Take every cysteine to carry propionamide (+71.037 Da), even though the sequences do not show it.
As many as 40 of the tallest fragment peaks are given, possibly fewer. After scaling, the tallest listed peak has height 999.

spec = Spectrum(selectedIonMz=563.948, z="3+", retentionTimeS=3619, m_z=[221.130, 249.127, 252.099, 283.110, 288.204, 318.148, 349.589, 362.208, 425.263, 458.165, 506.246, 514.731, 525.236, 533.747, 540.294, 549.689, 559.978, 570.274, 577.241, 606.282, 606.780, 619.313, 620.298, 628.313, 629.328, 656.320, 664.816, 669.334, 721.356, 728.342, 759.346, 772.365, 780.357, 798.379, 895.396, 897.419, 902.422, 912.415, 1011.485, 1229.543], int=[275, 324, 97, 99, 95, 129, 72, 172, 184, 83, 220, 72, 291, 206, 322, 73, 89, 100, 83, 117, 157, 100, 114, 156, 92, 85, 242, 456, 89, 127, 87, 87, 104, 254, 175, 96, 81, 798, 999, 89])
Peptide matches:
  TFLVW(diox)VNEEDHLR (confidence 90%)
Modified residues: dioxidation on W5
Elemental formula: C76H112N20O24
Calculated monoisotopic mass: 1688.8158 Da
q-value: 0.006
Source protein: Creatine kinase B-type (CKB, P12277)
Organism: Homo sapiens
Matched peaks: 288.204 (y2) | 425.263 (y3) | 540.294 (y4) | 669.334 (y5) | 798.379 (y6) | 912.415 (y7) | 1011.485 (y8) | 506.246 (y8++) | 1229.543 (y9) | 664.816 (y10++) | 721.356 (y11++) | 249.127 (b2) | 362.208 (b3) | 780.357 (y6-H2O) | 895.396 (y7-NH3) | 606.282 (y9-H2O++) | 221.130 (a2) | 606.780 (y9-H2O++ iso1)

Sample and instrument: Organism(s): Homo sapiens. Experimental condition: material: cerebral cortex; clinical group: chronic traumatic encephalopathy; extract: sarkosyl-insoluble fraction. Proteins were subjected to digestion with trypsin. Note that the instrument was timsTOF Pro.